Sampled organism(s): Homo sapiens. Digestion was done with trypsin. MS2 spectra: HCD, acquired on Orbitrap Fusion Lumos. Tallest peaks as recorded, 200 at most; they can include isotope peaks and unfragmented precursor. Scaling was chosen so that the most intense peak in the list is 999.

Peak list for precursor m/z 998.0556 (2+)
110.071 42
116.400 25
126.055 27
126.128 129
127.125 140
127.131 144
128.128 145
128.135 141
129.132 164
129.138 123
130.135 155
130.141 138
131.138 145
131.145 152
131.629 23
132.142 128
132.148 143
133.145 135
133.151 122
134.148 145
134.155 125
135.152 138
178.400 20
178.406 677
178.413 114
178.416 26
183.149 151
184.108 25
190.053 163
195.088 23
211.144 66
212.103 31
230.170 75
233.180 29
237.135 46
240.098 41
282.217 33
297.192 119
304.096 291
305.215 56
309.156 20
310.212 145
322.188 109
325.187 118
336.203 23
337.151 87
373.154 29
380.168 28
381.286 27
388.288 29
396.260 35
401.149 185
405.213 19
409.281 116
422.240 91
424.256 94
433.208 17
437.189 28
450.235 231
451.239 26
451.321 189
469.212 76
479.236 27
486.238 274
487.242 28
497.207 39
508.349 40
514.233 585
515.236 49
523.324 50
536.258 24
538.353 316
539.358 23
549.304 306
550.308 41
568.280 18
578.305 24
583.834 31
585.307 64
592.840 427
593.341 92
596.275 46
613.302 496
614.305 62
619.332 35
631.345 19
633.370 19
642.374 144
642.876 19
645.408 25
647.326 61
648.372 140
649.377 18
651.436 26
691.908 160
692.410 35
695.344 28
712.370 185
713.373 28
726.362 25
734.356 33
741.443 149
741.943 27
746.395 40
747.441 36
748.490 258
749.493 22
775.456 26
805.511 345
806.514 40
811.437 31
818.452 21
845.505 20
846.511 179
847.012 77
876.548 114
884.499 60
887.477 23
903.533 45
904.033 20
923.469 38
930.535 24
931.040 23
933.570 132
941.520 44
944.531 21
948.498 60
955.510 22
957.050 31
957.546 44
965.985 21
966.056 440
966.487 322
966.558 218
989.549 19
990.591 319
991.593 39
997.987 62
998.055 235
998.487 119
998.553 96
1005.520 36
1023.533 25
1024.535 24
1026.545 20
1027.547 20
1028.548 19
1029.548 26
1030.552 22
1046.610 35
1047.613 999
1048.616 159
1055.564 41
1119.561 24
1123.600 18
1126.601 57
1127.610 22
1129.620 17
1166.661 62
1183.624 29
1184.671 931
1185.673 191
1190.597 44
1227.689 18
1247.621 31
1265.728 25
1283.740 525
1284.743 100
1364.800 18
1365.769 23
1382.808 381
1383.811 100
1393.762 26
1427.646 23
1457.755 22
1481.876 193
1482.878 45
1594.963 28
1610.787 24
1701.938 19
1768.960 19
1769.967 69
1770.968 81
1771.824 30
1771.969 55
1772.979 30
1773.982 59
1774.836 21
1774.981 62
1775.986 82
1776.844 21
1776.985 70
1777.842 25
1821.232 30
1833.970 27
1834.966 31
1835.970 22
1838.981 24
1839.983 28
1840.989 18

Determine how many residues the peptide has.
17 amino acid residues.

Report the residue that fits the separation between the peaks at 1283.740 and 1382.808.
The gap comes to 99.068. The residue that fits is valine (V), residue mass 99.068.

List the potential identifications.
1. (+42.01)-M(+15.99)NPIVVVHGGGAGPISK(+304.21), very strong

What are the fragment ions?
110.071 imm H
126.128 tag reporter
127.125 tag reporter
127.131 tag reporter
128.128 tag reporter
128.135 tag reporter
129.132 tag reporter
129.138 tag reporter
130.135 tag reporter
130.141 tag reporter
131.138 tag reporter
131.145 tag reporter
132.142 tag reporter
132.148 tag reporter
133.145 tag reporter
133.151 tag reporter
134.148 tag reporter
134.155 tag reporter
135.152 tag reporter
183.149 int(PI-CO)
184.108 int(NP-CO)
190.053 b1
195.088 int(HG)
211.144 int(PI)
212.103 int(NP)
237.135 int(VH)
240.098 b2-CH4SO
304.096 b2
305.215 tag ion
310.212 int(PIV)
325.187 int(NPI)
336.203 int(VVH)
337.151 b3-CH4SO
373.154 a3
401.149 b3
409.281 int(PIVV)
424.256 int(NPIV)
450.235 b4-CH4SO
451.239 b4-CH4SO M+1
451.321 y1
486.238 a4
487.242 a4 M+1
497.207 b4-NH3
508.349 int(PIVVV)
514.233 b4
515.236 b4 M+1
538.353 y2
539.358 y2 M+1
549.304 b5-CH4SO
550.308 b5-CH4SO M+1
583.834 y10-H2O++
585.307 a5
592.840 y10++
593.341 y10++ M+1
596.275 b5-NH3
613.302 b5
614.305 b5 M+1
633.370 y11-H2O++
642.374 y11++
642.876 y11++ M+1
645.408 int(PIVVVH)
648.372 b6-CH4SO
649.377 b6-CH4SO M+1
651.436 y3
691.908 y12++
692.410 y12++ M+1
695.344 b6-NH3
712.370 b6
713.373 b6 M+1
741.443 y13++
741.943 y13++ M+1
747.441 b7-CH4SO
748.490 y4
749.493 y4 M+1
805.511 y5
806.514 y5 M+1
811.437 b7
846.511 y15++
847.012 y15++ M+1
876.548 y6
884.499 b8-CH4SO
903.533 y16++
904.033 y16++ M+1
933.570 y7
941.520 b9-CH4SO
948.498 b8
966.056 parent-CH4SO++
966.558 parent-CH4SO++ M+1
989.549 parent-NH3++
990.591 y8
991.593 y8 M+1
998.055 parent++
998.553 parent++ M+1
1005.520 b9
1047.613 y9
1048.616 y9 M+1
1055.564 b11-CH4SO
1119.561 b11
1126.601 b12-CH4SO
1127.610 b12-CH4SO M+1
1166.661 y10-H2O
1183.624 b13-CH4SO
1184.671 y10
1185.673 y10 M+1
1190.597 b12
1247.621 b13
1265.728 y11-H2O
1283.740 y11
1284.743 y11 M+1
1364.800 y12-H2O
1382.808 y12
1383.811 y12 M+1
1393.762 b15-CH4SO
1457.755 b15
1481.876 y13
1482.878 y13 M+1
1594.963 y14

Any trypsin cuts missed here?
Zero.

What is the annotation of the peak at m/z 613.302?
m/z 613.302 is identified as b5, representing the first 5 residues (MNPIV), charge 1+.

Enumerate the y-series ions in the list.
y1, y2, y3, y4, y5, y6, y7, y8, y9, y10, y11, y12, y13, y14, y15 and y16.

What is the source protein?
Isoaspartyl peptidase/L-asparaginase (ASRGL1, Q7L266), residues 1 to 17.